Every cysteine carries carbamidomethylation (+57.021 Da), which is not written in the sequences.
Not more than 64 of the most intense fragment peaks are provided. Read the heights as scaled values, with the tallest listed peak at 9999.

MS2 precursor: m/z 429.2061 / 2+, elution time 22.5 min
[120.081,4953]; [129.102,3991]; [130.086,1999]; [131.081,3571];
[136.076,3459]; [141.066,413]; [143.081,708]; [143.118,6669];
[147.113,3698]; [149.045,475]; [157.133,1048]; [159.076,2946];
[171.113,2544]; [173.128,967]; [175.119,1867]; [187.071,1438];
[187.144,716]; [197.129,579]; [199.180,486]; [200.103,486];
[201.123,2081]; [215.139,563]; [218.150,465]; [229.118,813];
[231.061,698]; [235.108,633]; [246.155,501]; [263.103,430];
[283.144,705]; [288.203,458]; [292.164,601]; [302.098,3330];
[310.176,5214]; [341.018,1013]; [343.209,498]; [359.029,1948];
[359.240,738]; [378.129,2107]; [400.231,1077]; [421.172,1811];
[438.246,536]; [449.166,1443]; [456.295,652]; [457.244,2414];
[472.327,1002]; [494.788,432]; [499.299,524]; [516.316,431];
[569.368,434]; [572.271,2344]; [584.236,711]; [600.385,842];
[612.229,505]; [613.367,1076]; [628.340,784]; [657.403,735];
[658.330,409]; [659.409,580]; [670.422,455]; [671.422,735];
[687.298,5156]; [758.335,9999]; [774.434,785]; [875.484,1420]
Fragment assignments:
147.113	y1 +K
310.176	y2 +Y
457.244	y3 +F
572.271	y4 +D
687.298	y5 +D
758.335	y6 +A
171.113	b2 +VA
129.102	y1-H2O
130.086	y1-NH3
292.164	y2-H2O
143.118	a2
159.076	int. AD-CO
187.071	int. AD
231.061	int. DD
235.108	int. DF-CO
263.103	int. DF
302.098	int. ADD
378.129	int. DDF
449.166	int. ADDF
120.081	imm F
136.076	imm Y
Call: VADDFYK [confident, 99%]
Chemical formula: C40H56N8O13
Error: +1.1 ppm
Share of listed intensity explained: 64%
Backbone bonds with an ion: 6 of 6
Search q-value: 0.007

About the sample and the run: enzyme=trypsin. For these measurements the instrument was Q Exactive HF and fragmentation was done by HCD.